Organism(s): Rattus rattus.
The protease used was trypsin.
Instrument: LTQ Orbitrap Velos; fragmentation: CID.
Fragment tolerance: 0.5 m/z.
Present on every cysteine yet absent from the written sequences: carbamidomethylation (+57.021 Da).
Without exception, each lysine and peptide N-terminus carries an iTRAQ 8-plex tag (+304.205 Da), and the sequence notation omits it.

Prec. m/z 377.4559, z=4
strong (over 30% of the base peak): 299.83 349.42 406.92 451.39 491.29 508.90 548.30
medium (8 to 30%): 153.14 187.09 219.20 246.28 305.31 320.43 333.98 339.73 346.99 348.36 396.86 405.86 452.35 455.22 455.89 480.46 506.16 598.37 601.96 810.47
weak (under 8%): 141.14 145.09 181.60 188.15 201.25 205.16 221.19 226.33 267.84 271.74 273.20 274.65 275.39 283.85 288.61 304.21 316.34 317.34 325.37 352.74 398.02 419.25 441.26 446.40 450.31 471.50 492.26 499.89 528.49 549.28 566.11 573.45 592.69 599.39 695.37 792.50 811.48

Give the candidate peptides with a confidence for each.
* GEGFDVM[Oxidation]K	99%

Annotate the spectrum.
451.39 -> y1, 598.37 -> y2, 299.83 -> y2++, 349.42 -> y3++, 406.92 -> y4++, 480.46 -> y5++, 508.90 -> y6++, 573.45 -> y7++, 491.29 -> b2, 246.28 -> b2++, 548.30 -> b3, 695.37 -> b4, 348.36 -> b4++, 810.47 -> b5, 405.86 -> b5++, 455.22 -> b6++, 396.86 -> b5-H2O++, 452.35 -> y1 isotope, 492.26 -> b2 isotope, 549.28 -> b3 isotope, 599.39 -> y2 isotope, 811.48 -> b5 isotope

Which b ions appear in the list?
b2, b3, b4, b5 and b6.

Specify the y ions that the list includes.
y1, y2, y3, y4, y5, y6 and y7.

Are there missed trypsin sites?
There are none.

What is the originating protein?
Developmentally-regulated GTP-binding protein 2 (Drg2, A6HF46, Rattus norvegicus), residues 52 to 59.